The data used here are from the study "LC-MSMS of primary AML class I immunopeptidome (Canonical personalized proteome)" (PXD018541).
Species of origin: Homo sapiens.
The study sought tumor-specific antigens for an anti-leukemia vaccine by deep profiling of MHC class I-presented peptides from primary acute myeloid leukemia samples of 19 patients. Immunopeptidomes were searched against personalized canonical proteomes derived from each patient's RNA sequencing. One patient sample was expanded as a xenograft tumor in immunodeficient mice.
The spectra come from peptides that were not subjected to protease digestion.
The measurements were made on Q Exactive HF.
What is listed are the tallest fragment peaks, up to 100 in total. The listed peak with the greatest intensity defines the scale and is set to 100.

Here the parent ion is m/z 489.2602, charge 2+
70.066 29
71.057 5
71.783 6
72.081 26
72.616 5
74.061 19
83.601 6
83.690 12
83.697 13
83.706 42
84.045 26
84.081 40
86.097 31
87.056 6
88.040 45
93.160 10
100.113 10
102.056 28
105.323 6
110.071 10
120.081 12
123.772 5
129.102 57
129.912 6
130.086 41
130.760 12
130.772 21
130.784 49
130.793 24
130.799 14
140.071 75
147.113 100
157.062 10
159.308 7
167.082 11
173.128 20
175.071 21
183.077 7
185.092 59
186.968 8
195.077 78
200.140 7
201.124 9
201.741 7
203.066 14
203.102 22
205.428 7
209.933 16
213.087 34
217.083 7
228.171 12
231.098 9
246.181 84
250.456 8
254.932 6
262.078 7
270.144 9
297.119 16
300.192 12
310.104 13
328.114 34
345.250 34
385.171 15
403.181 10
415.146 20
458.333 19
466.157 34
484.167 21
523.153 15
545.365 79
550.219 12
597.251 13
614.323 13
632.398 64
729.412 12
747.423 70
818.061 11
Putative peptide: ETDSSLVVK - 99%
PTMs: none | Formula: C41H72N10O17 | Share of listed intensity explained: 52% | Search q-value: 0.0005 | Taxon: Homo sapiens | Order not fixed by the main ion series: E1-T2
What each peak is: 72.081 [immonium V]; 74.061 [immonium T]; 84.045 [immonium E-H2O]; 84.081 [immonium K-NH3]; 86.097 [immonium L/I]; 88.040 [immonium D]; 102.056 [a1]; 129.102 [y1-H2O]; 130.086 [y1-NH3]; 147.113 [y1]; 203.102 [a2]; 213.087 [b2-H2O]; 228.171 [y2-H2O]; 231.098 [b2]; 246.181 [y2]; 300.192 [int SLV]; 328.114 [b3-H2O]; 345.250 [y3]; 403.181 [int DSSL]; 415.146 [b4-H2O]; 458.333 [y4]; 545.365 [y5]; 632.398 [y6]; 729.412 [y7-H2O]; 747.423 [y7]